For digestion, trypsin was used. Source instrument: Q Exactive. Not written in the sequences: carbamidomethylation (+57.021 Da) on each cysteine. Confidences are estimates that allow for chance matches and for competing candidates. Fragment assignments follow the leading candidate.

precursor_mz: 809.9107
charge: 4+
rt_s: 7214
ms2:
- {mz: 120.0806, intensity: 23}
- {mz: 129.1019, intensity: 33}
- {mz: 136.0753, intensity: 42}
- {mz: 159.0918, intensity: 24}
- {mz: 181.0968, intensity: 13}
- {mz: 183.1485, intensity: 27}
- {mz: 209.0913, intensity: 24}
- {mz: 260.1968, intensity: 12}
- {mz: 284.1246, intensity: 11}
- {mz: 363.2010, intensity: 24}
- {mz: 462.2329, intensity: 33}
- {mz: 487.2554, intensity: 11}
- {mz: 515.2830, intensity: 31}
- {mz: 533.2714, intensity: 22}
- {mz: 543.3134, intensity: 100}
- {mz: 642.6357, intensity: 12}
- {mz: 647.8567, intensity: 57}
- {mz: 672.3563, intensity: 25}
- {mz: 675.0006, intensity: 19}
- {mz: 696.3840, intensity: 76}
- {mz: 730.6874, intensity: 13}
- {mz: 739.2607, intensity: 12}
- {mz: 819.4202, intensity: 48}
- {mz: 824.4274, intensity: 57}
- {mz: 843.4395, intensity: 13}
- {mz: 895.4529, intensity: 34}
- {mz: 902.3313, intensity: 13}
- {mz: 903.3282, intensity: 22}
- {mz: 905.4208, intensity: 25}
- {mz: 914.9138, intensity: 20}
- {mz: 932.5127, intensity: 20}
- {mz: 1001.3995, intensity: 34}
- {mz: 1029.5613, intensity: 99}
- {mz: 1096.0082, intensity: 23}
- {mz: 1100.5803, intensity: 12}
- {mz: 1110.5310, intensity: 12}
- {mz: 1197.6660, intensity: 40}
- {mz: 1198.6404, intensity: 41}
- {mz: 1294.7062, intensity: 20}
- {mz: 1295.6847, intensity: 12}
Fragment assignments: 260.1968: y2+; 543.3134: y5+; 672.3563: y6+; 819.4202: y7+; 932.5127: y8+; 1029.5613: y9+; 515.2830: y9++; 1197.6660: y11+; 1294.7062: y12+; 647.8567: y12++; 696.3840: y13++; 824.4274: b9+; 895.4529: b10+; 129.1019: y1-H2O+; 209.0913: b2-NH3+; 914.9138: b18-NH3++; 1096.0082: b22-NH3++; 284.1246: EPG internal; 363.2010: PPPA internal; 487.2554: PLFE internal; 120.0806: imm F; 136.0753: imm Y
Sequence: QPIGTAAQGAGDDKDYKEPPPAPLFEPGELK
How sure: 90%
Chemical formula: C145H222N36O48
Calculated mass: 3235.6037 Da
Precursor mass error: +3.1 ppm
Explained intensity: 70%
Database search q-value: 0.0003